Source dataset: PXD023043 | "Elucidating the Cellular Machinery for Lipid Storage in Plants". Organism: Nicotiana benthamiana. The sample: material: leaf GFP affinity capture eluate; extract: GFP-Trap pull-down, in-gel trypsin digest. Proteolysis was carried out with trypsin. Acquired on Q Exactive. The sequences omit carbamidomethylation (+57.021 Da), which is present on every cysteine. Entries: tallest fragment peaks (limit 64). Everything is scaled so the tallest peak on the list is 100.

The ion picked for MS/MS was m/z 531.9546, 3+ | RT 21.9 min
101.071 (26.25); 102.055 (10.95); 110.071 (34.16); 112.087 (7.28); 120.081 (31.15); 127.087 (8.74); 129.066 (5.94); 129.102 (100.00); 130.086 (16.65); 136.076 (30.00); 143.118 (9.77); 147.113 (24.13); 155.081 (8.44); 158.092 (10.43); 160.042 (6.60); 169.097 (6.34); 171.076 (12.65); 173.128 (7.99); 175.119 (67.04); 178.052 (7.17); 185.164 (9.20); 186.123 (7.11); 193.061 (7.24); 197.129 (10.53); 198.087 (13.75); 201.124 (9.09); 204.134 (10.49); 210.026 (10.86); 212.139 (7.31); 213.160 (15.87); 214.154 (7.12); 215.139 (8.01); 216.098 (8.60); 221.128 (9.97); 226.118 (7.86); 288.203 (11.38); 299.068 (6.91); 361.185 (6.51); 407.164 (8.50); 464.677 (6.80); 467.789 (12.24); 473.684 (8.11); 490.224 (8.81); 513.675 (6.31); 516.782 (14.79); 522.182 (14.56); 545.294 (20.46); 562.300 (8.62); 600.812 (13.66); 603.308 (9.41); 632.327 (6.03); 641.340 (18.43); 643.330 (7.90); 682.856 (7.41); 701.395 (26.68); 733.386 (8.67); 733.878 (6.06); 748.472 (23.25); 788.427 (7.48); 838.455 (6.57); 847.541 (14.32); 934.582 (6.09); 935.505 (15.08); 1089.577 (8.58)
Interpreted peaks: 175.12 (y1 +R) | 701.40 (y6) | 838.46 (y7 +H) | 935.51 (y8 +P) | 516.78 (y9 2+ +P) | 1089.58 (y10 +G) | 545.29 (y10 2+) | 682.86 (y12 2+ +FQ) | 733.39 (y13 2+ +T) | 562.30 (b5) | 158.09 (y1-NH3) | 600.81 (y11-NH3 2+) | 212.14 (b2-H2O) | 641.34 (b6-H2O) | 101.07 (Imm-Q) | 102.06 (Imm-E) | 110.07 (Imm-H) | 112.09 (Imm-R-NH3) | 120.08 (Imm-F)
Leading candidate: KTFQGPPHGIQVER 0.99
PTMs: none
Matched intensity: 38%
Peptide ends: one end was not made by the enzyme
Order not shown by the fragments: F3-Q4, G9-E13